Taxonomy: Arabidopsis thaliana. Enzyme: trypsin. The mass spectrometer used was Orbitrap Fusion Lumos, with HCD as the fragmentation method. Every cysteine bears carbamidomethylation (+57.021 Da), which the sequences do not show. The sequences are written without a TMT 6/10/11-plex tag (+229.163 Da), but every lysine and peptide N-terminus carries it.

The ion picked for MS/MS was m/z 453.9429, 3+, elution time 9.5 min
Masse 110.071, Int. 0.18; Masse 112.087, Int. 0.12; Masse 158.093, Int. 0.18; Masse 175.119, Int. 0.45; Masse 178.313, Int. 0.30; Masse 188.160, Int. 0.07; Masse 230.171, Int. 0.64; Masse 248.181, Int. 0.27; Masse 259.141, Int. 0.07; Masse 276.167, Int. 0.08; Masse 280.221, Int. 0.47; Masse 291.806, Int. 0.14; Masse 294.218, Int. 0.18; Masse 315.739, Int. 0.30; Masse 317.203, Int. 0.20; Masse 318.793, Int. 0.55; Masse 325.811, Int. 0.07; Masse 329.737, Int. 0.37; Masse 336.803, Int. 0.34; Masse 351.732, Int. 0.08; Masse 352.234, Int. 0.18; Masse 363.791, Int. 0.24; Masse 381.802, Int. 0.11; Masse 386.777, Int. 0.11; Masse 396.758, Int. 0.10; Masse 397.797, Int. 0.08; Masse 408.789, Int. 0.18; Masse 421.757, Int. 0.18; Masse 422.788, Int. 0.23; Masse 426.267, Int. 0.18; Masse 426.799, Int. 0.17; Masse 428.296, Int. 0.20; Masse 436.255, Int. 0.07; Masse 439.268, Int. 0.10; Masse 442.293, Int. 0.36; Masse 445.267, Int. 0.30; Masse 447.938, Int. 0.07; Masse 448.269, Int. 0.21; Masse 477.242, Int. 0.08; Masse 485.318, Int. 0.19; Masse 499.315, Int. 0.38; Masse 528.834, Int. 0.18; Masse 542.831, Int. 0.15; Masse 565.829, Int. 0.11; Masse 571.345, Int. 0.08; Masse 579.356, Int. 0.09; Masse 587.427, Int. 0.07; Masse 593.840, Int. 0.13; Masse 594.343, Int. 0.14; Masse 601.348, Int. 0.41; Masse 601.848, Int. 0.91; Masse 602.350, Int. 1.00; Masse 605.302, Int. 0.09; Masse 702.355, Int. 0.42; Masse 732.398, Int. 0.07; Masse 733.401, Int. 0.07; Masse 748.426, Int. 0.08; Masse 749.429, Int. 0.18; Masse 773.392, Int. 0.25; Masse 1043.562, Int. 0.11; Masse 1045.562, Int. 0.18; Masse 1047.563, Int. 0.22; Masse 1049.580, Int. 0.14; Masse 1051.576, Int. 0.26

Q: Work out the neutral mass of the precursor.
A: Applying (m/z − 1.00728) × 3 yields 1358.807 Da.

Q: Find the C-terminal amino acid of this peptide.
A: That is arginine (R).

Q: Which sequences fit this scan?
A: KAPQNSTR
ID confidence: 99%
Other possibilities: none

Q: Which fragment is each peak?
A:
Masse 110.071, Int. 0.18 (?); Masse 112.087, Int. 0.12 (imm R-NH3); Masse 158.093, Int. 0.18 (y1-NH3); Masse 175.119, Int. 0.45 (y1); Masse 178.313, Int. 0.30 (?); Masse 188.160, Int. 0.07 (?); Masse 230.171, Int. 0.64 (intact tag); Masse 248.181, Int. 0.27 (?); Masse 259.141, Int. 0.07 (y2-NH3); Masse 276.167, Int. 0.08 (y2); Masse 280.221, Int. 0.47 (?); Masse 291.806, Int. 0.14 (?); Masse 294.218, Int. 0.18 (b1++); Masse 315.739, Int. 0.30 (?); Masse 317.203, Int. 0.20 (?); Masse 318.793, Int. 0.55 (?); Masse 325.811, Int. 0.07 (?); Masse 329.737, Int. 0.37 (b2++); Masse 336.803, Int. 0.34 (?); Masse 351.732, Int. 0.08 (?); Masse 352.234, Int. 0.18 (?); Masse 363.791, Int. 0.24 (?); Masse 381.802, Int. 0.11 (?); Masse 386.777, Int. 0.11 (?); Masse 396.758, Int. 0.10 (?); Masse 397.797, Int. 0.08 (?); Masse 408.789, Int. 0.18 (?); Masse 421.757, Int. 0.18 (?); Masse 422.788, Int. 0.23 (?); Masse 426.267, Int. 0.18 (?); Masse 426.799, Int. 0.17 (?); Masse 428.296, Int. 0.20 (?); Masse 436.255, Int. 0.07 (?); Masse 439.268, Int. 0.10 (?); Masse 442.293, Int. 0.36 (b4++); Masse 445.267, Int. 0.30 (?); Masse 447.938, Int. 0.07 (p-H2O+++); Masse 448.269, Int. 0.21 (p-NH3+++); Masse 477.242, Int. 0.08 (y4); Masse 485.318, Int. 0.19 (?); Masse 499.315, Int. 0.38 (b5++); Masse 528.834, Int. 0.18 (?); Masse 542.831, Int. 0.15 (b6++); Masse 565.829, Int. 0.11 (?); Masse 571.345, Int. 0.08 (?); Masse 579.356, Int. 0.09 (?); Masse 587.427, Int. 0.07 (b1); Masse 593.840, Int. 0.13 (?); Masse 594.343, Int. 0.14 (?); Masse 601.348, Int. 0.41 (?); Masse 601.848, Int. 0.91 (?); Masse 602.350, Int. 1.00 (?); Masse 605.302, Int. 0.09 (y5); Masse 702.355, Int. 0.42 (y6); Masse 732.398, Int. 0.07 (?); Masse 733.401, Int. 0.07 (?); Masse 748.426, Int. 0.08 (?); Masse 749.429, Int. 0.18 (?); Masse 773.392, Int. 0.25 (y7); Masse 1043.562, Int. 0.11 (?); Masse 1045.562, Int. 0.18 (?); Masse 1047.563, Int. 0.22 (?); Masse 1049.580, Int. 0.14 (?); Masse 1051.576, Int. 0.26 (?)

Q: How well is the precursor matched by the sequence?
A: The mass error is +2.4 ppm, as the calculated m/z is 453.9418.